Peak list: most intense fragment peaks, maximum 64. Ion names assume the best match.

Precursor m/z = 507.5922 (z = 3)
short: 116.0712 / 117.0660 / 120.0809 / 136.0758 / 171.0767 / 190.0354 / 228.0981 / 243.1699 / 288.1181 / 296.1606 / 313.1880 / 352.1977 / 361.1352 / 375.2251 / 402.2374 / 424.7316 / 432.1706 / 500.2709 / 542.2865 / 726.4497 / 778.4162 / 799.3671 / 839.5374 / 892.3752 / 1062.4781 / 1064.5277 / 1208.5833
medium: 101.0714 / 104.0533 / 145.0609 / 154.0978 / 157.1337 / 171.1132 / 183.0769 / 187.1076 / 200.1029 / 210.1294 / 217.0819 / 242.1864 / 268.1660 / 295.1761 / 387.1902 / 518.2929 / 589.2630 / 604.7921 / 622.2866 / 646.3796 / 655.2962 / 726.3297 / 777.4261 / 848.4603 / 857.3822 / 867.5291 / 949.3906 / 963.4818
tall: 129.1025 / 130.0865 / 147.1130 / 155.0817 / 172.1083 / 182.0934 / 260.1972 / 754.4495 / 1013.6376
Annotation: 101.0714 [a1] | 104.0533 [M immonium] | 129.1025 [y1-H2O] | 130.0865 [y1-NH3] | 147.1130 [y1] | 242.1864 [y2-H2O] | 243.1699 [y2-NH3] | 260.1972 [y2] | 313.1880 [int. VVGG] | 424.7316 [y8 2+] | 432.1706 [int. SQDT] | 848.4603 [y8] | 1064.5277 [y10]
Ranking:
1. QLSQDTVVGGM[Oxidation]EIK (very likely, 90%)
Modified residues: oxidation on M11
Molecular formula: C63H109N17O24S
Theoretical neutral mass: 1519.7552 Da
Matched intensity: 44%
Cleavages seen: 4 of 13
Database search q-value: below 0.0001
Order not fixed by the main ion series: Q1-Q4, D5-T6, V7-E12

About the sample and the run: The analysed material came from Bacillus subtilis subsp. subtilis str. 168. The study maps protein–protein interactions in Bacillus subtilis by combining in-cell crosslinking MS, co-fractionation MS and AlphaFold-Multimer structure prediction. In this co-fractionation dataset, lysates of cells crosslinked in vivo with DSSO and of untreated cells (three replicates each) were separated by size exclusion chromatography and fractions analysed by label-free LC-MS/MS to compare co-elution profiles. Sample conditions: strain: 168. The digestion used trypsin. Spectrometer: Q Exactive.